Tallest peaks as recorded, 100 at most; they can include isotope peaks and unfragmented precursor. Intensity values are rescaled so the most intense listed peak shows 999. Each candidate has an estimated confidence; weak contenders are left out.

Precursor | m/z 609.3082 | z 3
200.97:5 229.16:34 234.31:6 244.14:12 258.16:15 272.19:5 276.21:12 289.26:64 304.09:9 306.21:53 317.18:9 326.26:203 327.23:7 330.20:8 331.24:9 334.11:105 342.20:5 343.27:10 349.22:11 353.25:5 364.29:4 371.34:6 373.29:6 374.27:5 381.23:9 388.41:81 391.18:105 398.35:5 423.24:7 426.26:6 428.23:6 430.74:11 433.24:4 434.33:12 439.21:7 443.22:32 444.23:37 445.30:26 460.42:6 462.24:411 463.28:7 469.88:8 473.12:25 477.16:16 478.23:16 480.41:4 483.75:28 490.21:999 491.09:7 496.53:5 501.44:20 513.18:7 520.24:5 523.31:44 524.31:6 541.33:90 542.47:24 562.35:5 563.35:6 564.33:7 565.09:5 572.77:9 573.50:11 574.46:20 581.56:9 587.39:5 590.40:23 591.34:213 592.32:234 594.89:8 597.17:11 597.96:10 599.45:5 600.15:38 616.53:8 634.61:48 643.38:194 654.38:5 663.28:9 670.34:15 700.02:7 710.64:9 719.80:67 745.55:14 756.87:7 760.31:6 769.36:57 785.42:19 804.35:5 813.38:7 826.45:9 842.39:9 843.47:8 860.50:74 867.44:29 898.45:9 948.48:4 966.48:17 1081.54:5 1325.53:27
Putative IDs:
- VTINLPNDVDEDLVNR | 0.90
PTMs: none
Monoisotopic mass: 1824.9218 Da
Bonds covered: 6 of 15
Neutral mass: 1824.903 Da
Termini: one end was not made by the enzyme
Stretches of unproven order: V1-L5, P6-D8, D10-D12, N15-R16
Peaks accounted for: y2 = 289.26 | y3 = 388.41 | b9++ = 483.75 | b5-H2O = 523.31 | b5-H2O iso1 = 524.31 | b5 or b10++ = 541.33 | y11++ = 643.38 | b13++ = 719.80 | b14++ = 769.36 | y7 = 860.50 | b8 = 867.44 | b12 = 1325.53

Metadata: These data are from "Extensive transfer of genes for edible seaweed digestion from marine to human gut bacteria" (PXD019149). Material from Bacteroides thetaiotaomicron was analysed. Conditions of this sample: strain: 3731. Digest: trypsin. Instrument: LTQ Orbitrap Classic. Fragments were measured at unit resolution, so match them within 0.5 m/z.